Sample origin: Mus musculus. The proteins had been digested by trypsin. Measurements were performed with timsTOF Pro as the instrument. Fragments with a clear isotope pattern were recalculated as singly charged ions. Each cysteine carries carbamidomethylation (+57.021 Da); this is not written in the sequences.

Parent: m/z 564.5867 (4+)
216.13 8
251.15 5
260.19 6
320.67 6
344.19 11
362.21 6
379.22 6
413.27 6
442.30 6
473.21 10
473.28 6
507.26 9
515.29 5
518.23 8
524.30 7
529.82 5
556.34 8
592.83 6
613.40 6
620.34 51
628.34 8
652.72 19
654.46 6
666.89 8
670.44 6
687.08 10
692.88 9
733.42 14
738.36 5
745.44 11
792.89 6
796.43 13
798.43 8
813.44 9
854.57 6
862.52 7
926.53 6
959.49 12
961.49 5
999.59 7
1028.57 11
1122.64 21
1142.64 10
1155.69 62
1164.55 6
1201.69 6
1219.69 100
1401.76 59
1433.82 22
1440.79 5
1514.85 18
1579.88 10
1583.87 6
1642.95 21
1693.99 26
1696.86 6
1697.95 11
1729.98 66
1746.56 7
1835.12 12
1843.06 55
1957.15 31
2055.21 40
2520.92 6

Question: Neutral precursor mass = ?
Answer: With 1.00728 as the proton mass, (m/z − 1.00728) × 4 = 2254.318 Da.

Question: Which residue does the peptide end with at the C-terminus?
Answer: Lysine [K].

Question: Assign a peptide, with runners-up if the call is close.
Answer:
1. SLVLISKLPYIHFFHTVLK, probability 99%

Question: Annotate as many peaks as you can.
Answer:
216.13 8 unknown
251.15 5 unknown
260.19 6 y2
320.67 6 unknown
344.19 11 unknown
362.21 6 unknown
379.22 6 unknown
413.27 6 b4
442.30 6 y4-H2O
473.21 10 unknown
473.28 6 unknown
507.26 9 unknown
515.29 5 unknown
518.23 8 unknown
524.30 7 unknown
529.82 5 unknown
556.34 8 unknown
592.83 6 unknown
613.40 6 b6
620.34 51 unknown
628.34 8 unknown
652.72 19 y16+++
654.46 6 unknown
666.89 8 unknown
670.44 6 unknown
687.08 10 unknown
692.88 9 y11-NH3++
733.42 14 unknown
738.36 5 unknown
745.44 11 unknown
792.89 6 unknown
796.43 13 unknown
798.43 8 unknown
813.44 9 unknown
854.57 6 b8
862.52 7 unknown
926.53 6 unknown
959.49 12 unknown
961.49 5 unknown
999.59 7 unknown
1028.57 11 y8
1122.64 21 unknown
1142.64 10 unknown
1155.69 62 unknown
1164.55 6 unknown
1201.69 6 unknown
1219.69 100 unknown
1401.76 59 y11
1433.82 22 unknown
1440.79 5 unknown
1514.85 18 y12
1579.88 10 unknown
1583.87 6 unknown
1642.95 21 y13
1693.99 26 unknown
1696.86 6 unknown
1697.95 11 unknown
1729.98 66 y14
1746.56 7 unknown
1835.12 12 unknown
1843.06 55 y15
1957.15 31 unknown
2055.21 40 y17
2520.92 6 unknown

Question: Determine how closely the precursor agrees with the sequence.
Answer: We calculate m/z 564.5883, so the error is -2.9 ppm.